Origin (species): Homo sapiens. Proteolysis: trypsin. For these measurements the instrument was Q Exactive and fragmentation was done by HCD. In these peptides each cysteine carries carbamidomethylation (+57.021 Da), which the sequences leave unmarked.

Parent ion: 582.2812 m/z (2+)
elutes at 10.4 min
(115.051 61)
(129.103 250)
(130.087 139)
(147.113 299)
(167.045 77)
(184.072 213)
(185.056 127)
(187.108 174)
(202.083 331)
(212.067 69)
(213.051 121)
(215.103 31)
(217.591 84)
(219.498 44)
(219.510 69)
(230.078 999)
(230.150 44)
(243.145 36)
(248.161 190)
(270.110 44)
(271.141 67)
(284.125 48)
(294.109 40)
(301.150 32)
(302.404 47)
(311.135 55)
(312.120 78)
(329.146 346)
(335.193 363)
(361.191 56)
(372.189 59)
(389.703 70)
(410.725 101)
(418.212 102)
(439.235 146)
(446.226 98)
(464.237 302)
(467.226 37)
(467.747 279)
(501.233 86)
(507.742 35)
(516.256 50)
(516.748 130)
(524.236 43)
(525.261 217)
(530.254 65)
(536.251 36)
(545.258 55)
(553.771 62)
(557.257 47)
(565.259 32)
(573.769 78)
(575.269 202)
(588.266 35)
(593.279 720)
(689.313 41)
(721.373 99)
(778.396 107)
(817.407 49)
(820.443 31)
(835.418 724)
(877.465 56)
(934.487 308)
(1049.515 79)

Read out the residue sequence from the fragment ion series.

Charge 2+ and m/z 582.2812 put the neutral mass of the precursor at 1162.548 Da.

Series: y; read from: C-terminus; start: water plus a proton (19.018):
y1 147.113: +128.095 = K
y2 248.161: +101.048 = T
y3 335.193: +87.032 = S
y4 464.237: +129.044 = E
y5 593.279: +129.042 = E
y? 835.418: +242.139 = maybe E + L/I, or K + N; order not shown
y? 934.487: +99.069 = V
y? 1049.515: +115.028 = D
Delta mass, final y ion to intact peptide (MH+): 114.04 = N

The b ladder begins at 1.007 (a proton) and is read from the N-terminus:
b2 230.078: +229.071 = maybe D + N; order not shown
b3 329.146: +99.068 = V

Together the steps give NDV<gap 242.139>EESTK, with each open stretch written as its mass.

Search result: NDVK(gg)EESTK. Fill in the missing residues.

Gap 242.139 -> K(gg) (242.138)
Peptide mass: 1162.547 Da (calculated).

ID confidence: 99%
Peaks accounted for: 230.078 b2, 835.418 y6, 593.279 y5, 335.193 y3, 329.146 b3, 202.083 a2, 934.487 y7, 464.237 y4, 147.113 y1, 467.747 y7++, 129.103 y1-H2O, 525.261 y8++, 575.269 y5-H2O, 248.161 y2, 187.108 internal DV-CO, 130.087 y1-NH3, 516.748 y8-NH3++, 213.051 b2-NH3, 418.212 y6++, 446.226 y4-H2O, 501.233 internal K(gg)EE, 1049.515 y8, 312.120 b3-NH3, 573.769 parent-NH3++, 212.067 b2-H2O, 372.189 internal K(gg)E, 311.135 b3-H2O, 516.256 y8-H2O++, 817.407 y6-H2O, 230.150 y2-H2O, 588.266 internal K(gg)EES, 301.150 a3, 215.103 internal DV